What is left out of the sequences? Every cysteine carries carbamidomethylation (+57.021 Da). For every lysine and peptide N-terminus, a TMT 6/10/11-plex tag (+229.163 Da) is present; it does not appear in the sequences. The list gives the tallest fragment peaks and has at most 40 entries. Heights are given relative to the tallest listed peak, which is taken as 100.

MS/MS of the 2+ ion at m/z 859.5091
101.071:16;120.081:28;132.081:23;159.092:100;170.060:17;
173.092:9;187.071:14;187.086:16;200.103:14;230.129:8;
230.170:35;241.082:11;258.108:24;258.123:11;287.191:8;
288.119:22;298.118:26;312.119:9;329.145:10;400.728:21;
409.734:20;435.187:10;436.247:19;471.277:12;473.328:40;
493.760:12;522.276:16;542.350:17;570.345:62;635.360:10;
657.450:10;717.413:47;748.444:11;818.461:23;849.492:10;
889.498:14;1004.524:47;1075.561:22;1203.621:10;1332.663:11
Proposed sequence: YEILTPN[Deamidated]AIPK (75%)
Neutral mass: 1717.004 Da
Matched peaks:
| m/z | ion |
|---|---|
| 473.328 | y2 |
| 230.170 | intact tag |
| 522.276 | b2 |
| 748.444 | b4 |
| 657.450 | y4 |
| 849.492 | b5 |
| 635.360 | b3 |

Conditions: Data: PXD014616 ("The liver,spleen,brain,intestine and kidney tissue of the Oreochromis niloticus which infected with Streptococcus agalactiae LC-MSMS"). In terms of species, the sample is from Oreochromis niloticus niloticus. Conditions of this sample: fraction: 10. Proteolysis was carried out with trypsin. Data were collected with HCD fragmentation on Q Exactive.